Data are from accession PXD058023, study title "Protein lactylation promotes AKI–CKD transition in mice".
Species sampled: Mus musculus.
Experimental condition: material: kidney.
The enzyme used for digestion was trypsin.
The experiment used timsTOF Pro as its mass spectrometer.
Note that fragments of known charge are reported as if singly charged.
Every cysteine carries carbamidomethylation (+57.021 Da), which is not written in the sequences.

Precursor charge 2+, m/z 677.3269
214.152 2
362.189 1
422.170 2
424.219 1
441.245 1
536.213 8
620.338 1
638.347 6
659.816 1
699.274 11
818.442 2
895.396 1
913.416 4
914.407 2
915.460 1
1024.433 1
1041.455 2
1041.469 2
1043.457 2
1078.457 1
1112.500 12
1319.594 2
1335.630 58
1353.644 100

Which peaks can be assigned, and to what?
422.170 (y3) | 536.213 (y4) | 699.274 (y5) | 913.416 (y6) | 1041.469 (y7) | 1112.500 (y8) | 441.245 (b4) | 818.442 (b6) | 895.396 (y6-18) | 1024.433 (y7-17) | 424.219 (b4-17) | 638.347 (b5-17) | 915.460 (b7-17) | 214.152 (a2) | 1353.644 (parent)

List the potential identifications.
QLAQK[hydroxyisobutyryl]YNCDK
Probability correct: 90%

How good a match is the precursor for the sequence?
The error is -0.2 ppm, given a calculated m/z of 677.3270.

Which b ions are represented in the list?
b4 and b6.

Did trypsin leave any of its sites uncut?
Zero.